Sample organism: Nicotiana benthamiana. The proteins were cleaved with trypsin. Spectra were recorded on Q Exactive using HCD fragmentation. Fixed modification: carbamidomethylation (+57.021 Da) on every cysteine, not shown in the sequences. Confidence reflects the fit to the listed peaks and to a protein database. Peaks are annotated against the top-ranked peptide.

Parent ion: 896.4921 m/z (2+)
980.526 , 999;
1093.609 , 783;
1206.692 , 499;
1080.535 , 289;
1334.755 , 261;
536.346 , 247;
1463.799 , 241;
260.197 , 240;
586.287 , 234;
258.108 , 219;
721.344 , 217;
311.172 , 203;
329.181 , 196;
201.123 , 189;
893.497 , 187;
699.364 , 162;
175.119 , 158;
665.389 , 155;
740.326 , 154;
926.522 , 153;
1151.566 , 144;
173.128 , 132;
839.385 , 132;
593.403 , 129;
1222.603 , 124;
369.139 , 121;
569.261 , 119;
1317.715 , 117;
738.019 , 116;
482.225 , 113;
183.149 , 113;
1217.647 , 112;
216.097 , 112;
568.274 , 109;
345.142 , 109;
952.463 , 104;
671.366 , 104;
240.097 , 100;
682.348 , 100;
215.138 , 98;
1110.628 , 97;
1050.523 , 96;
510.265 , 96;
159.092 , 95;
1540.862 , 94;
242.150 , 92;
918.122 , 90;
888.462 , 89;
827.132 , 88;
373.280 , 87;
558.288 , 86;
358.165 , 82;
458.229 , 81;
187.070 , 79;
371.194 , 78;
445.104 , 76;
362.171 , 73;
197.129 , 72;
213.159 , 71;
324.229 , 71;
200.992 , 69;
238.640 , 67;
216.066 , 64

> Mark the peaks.
260.197 (y2 +LK), 373.280 (y3 +L), 536.346 (y4 +Y), 665.389 (y5 +E), 893.497 (y7 +EV), 980.526 (y8 +S), 1093.609 (y9 +L), 1206.692 (y10 +L), 1334.755 (y11 +Q), 1463.799 (y12 +E), 201.123 (b2 +LS), 329.181 (b3 +Q), 458.229 (b4 +E), 586.287 (b5 +Q), 699.364 (b6 +L), 1317.715 (y11-NH3), 311.172 (b3-H2O), 568.274 (b5-H2O), 569.261 (b5-NH3), 682.348 (b6-NH3), 173.128 (a2), 558.288 (a5), 216.097 (internal-SQ), 240.097 (internal-QE-H2O), 242.150 (internal-QL), 258.108 (internal-QE), 345.142 (internal-SQE), 371.194 (internal-EQL)

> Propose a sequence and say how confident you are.
LSQEQLLSEVEYLLK, probability 99%

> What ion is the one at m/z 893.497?
m/z 893.497 represents y7, namely the last 7 residues (EVEYLLK), charge 1+.